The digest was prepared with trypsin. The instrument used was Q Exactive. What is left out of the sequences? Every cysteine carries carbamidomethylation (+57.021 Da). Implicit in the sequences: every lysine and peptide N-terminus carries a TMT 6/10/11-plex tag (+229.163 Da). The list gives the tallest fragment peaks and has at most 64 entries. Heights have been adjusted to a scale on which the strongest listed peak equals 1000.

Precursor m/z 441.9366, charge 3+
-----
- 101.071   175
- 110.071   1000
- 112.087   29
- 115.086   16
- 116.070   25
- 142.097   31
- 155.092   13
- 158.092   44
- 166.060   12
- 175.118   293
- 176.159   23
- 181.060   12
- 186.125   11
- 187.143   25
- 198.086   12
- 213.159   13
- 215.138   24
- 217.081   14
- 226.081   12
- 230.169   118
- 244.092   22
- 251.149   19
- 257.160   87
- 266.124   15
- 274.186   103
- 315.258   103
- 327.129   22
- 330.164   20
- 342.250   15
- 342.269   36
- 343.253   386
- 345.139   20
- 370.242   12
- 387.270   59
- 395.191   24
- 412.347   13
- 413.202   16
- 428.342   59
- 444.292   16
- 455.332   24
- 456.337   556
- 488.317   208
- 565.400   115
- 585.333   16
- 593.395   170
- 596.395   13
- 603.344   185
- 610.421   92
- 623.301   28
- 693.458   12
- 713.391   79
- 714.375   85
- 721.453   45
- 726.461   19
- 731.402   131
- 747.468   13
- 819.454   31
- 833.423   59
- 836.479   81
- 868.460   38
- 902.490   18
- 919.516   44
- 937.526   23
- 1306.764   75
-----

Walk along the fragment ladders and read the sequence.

Precursor neutral mass is 1322.788 Da (m/z 441.9366, charge state 3+).

y ions, from the C-terminus, starting at water plus a proton (19.018):
y1 175.118: +156.100 = R
y2 274.186: +99.068 = V
y3 387.270: +113.084 = L/I
y4 488.317: +101.047 = T
y5 603.344: +115.027 = D
y6 731.402: +128.058 = Q
y7 868.460: +137.058 = H
MH+ minus the last y ion: 455.34 = a mass that would fit L/I + L/I, after taking off the terminal +229.16

b-ion ladder, read starting at the N-terminus, from a single proton (1.007):
b1 343.253: +342.246 = L/I with the terminal +229.16
b2 456.337: +113.084 = L/I
b3 593.395: +137.058 = H
b4 721.453: +128.058 = Q
b5 836.479: +115.026 = D
b6 937.526: +101.047 = T
Whole peptide (MH+, less water) minus the last b ion: 368.26 = a gap of unknown composition

matched_peptide = ILHQDTIVR; calculated_mass = 1322.787 Da. The mass differences alone cannot distinguish L from I.

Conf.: high, 99%
Annotated peaks: 175.118 -> y1 +R | 274.186 -> y2 +V | 387.270 -> y3 +I | 488.317 -> y4 +T | 603.344 -> y5 +D | 731.402 -> y6 +Q | 868.460 -> y7 +H | 343.253 -> b1 +I | 456.337 -> b2 +L | 593.395 -> b3 +H | 721.453 -> b4 +Q | 836.479 -> b5 +D | 937.526 -> b6 +T | 158.092 -> y1-NH3 | 257.160 -> y2-NH3 | 370.242 -> y3-NH3 | 585.333 -> y5-H2O | 713.391 -> y6-H2O | 714.375 -> y6-NH3 | 819.454 -> b5-NH3 | 919.516 -> b6-H2O | 315.258 -> a1 | 428.342 -> a2 | 565.400 -> a3 | 693.458 -> a4 | 187.143 -> TI-CO internal | 213.159 -> IV internal | 215.138 -> TI internal | 217.081 -> DT internal | 244.092 -> QD internal | 251.149 -> LH internal | 266.124 -> HQ internal | 327.129 -> QDT-H2O internal | 330.164 -> DTI internal | 345.139 -> QDT internal | 101.071 -> immonium Q | 110.071 -> immonium H | 112.087 -> immonium R-NH3 | 230.169 -> whole tag